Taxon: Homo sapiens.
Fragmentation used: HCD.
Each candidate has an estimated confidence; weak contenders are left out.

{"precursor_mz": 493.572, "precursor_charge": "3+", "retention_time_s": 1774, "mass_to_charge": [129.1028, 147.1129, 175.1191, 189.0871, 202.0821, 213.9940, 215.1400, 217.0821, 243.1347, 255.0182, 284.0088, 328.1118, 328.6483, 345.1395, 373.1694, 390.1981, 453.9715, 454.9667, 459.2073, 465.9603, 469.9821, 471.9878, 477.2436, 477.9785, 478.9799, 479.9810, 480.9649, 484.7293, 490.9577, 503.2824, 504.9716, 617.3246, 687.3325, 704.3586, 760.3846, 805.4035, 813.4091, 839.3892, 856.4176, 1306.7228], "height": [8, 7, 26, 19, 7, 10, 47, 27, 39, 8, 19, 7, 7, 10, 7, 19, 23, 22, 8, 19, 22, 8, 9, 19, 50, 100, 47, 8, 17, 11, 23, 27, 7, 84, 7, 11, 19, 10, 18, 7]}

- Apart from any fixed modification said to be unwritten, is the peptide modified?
  Nope.

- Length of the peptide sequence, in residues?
  13 residues in total.

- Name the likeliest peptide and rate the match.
  1) LESEQSTSNLNEK (secure)

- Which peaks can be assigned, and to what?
  y1-H2O at 129.1028 | y1 at 147.1129 | a2 at 215.1400 | b2 at 243.1347 | internal SEQ at 345.1395 | y3-NH3 at 373.1694 | y3 at 390.1981 | b4 at 459.2073 | y4 at 503.2824 | y5 at 617.3246 | y6-NH3 at 687.3325 | y6 at 704.3586 | y7 at 805.4035